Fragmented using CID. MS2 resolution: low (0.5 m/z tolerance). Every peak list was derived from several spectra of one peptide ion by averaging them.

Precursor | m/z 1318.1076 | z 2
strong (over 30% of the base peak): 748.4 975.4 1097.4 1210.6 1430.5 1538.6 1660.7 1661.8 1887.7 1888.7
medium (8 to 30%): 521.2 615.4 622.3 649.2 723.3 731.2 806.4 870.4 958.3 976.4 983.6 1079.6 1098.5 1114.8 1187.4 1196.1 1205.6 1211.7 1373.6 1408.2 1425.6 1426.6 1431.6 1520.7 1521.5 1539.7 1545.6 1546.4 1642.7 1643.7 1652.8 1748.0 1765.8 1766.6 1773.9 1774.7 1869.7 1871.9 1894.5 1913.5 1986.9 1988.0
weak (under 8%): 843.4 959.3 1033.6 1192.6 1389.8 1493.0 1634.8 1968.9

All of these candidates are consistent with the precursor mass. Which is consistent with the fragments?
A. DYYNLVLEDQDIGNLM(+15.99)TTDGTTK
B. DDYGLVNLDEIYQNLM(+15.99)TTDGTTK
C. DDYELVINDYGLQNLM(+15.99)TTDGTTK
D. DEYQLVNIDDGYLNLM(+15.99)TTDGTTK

DEYQLVNIDDGYLNLM(+15.99)TTDGTTK, choice D. In terms of matched b and y ions, the counts are 9 for A, 9 for B, 9 for C and 24 for D.

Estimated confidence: secure
Peaks accounted for:
521.2 y5
622.3 y6
649.2 b5
723.3 y7
731.2 b6-NH3
748.4 b6
870.4 y8
958.3 b8-NH3
959.3 b8-NH3 M+1
975.4 b8
976.4 b8 M+1
983.6 y9
1079.6 y10-H2O
1097.4 y10
1098.5 y10 M+1
1114.8 y20²⁺
1187.4 b10-H2O
1192.6 y11-H2O
1196.1 y21²⁺
1205.6 b10
1210.6 y11
1211.7 y11 M+1
1373.6 y12
1425.6 b12
1426.6 b12 M+1
1430.5 y13
1431.6 y13 M+1
1520.7 b13-H2O
1521.5 b13-H2O M+1
1538.6 b13
1539.7 b13 M+1
1545.6 y14
1546.4 y14 M+1
1634.8 b14-H2O
1642.7 y15-H2O
1643.7 y15-H2O M+1
1652.8 b14
1660.7 y15
1661.8 y15 M+1
1765.8 b15
1773.9 y16
1887.7 y17
1888.7 y17 M+1
1968.9 y18-H2O
1986.9 y18
1988.0 y18 M+1